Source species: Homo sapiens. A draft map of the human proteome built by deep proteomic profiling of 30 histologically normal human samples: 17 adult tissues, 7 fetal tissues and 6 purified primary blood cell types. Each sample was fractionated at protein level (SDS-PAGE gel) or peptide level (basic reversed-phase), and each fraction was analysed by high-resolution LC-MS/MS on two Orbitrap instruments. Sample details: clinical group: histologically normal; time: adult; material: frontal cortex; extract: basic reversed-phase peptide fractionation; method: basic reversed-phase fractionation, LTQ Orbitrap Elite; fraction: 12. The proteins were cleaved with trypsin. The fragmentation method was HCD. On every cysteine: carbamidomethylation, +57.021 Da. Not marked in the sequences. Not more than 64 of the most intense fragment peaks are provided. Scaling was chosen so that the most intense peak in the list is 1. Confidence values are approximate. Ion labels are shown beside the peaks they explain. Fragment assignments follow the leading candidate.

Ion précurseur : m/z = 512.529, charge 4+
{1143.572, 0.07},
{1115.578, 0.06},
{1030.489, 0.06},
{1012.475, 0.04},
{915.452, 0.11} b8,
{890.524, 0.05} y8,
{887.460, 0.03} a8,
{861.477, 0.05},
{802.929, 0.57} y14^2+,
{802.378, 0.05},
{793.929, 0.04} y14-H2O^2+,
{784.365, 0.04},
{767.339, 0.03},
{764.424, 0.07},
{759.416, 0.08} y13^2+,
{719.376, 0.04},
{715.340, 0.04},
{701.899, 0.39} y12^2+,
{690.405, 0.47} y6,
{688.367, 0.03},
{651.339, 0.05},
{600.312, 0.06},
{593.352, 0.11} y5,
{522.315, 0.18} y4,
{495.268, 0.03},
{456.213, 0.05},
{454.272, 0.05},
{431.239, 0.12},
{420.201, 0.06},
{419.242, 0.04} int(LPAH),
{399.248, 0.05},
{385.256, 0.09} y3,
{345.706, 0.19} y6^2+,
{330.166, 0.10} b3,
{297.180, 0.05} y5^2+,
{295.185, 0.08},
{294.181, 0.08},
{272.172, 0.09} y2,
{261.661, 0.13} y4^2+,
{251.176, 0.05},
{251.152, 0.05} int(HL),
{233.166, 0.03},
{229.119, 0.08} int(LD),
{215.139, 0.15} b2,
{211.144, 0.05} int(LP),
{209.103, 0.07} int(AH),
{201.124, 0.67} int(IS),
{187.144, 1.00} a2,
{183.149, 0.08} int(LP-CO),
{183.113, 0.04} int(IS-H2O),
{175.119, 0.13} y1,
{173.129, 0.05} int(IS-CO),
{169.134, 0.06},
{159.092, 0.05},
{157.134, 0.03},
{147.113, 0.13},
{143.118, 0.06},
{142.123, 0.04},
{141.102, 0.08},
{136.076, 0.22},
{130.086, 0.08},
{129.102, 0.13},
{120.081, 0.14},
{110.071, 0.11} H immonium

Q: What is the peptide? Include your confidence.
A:
1) TLDISN[Deamidated]NRLESLPAHLPR (95%)

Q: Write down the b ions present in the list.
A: b2, b3 and b8.

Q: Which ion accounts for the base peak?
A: At m/z 187.144: a2, corresponding to the first 2 residues (TL), charge 1+, minus CO.

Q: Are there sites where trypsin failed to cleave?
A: 1 in total, after R8.